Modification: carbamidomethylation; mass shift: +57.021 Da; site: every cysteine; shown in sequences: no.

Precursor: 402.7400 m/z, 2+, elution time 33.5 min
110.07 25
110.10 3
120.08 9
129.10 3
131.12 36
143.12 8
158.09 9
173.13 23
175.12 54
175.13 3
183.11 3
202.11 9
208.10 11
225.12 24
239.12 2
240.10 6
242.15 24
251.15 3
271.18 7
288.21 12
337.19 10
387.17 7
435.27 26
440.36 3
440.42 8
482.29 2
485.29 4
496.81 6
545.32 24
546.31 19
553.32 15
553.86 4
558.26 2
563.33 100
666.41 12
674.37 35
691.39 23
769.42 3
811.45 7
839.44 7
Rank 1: LQQFLR, less likely; or LQQFIR, less likely; or IQQFLR, less likely
Observed mass: 803.465 Da
Assignments (first sequence):
175.12	y1
288.21	y2
435.27	y3
563.33	y4
691.39	y5
242.15	b2
158.09	y1-NH3
271.18	y2-NH3
545.32	y4-H2O
674.37	y5-NH3
225.12	b2-NH3
120.08	immonium F

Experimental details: Organism of origin: Homo sapiens. Dissociation method: HCD.